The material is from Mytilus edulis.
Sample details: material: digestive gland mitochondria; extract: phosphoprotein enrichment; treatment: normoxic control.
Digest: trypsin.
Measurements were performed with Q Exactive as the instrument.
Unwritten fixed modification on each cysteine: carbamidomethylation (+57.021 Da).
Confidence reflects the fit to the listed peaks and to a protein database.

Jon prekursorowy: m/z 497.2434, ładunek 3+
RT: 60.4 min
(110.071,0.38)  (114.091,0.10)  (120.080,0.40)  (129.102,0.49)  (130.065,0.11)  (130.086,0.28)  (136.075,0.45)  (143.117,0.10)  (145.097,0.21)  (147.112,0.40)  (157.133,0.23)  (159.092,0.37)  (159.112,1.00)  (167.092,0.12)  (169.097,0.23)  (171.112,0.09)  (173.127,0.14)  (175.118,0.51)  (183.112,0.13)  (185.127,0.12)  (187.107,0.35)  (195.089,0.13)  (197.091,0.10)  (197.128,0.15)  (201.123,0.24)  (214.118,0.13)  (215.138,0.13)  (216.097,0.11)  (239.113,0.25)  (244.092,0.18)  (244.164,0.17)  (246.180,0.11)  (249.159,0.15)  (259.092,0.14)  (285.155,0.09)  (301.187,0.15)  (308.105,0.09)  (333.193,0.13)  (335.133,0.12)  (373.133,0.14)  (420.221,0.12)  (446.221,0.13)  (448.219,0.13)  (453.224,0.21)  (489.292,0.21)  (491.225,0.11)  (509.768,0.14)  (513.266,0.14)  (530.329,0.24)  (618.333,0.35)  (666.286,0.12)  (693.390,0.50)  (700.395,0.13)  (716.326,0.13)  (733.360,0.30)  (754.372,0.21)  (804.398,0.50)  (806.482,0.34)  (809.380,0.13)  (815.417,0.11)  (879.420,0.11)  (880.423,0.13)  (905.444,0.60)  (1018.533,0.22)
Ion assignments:
ion	m/z
y1 +R	175.12
y3 +WK	489.29
y4 +E	618.33
y5 +D	733.36
y6 +A	804.40
y7 +T	905.44
y7++	453.22
y8 +L	1018.53
y8++	509.77
b2 +VN	214.12
b2-NH3	197.09
internal-NEE	373.13
immonium W	159.09
Potential peptides:
1. VNEELTADEWKR (confidence 90%)
Modified residues: none | Elemental formula: C64H100N18O23 | Monoisotopic mass: 1488.7209 Da | Bonds covered: 8 of 11 | Precursor neutral mass: 1488.708 Da | Order not shown by the fragments: V1-N2, W10-K11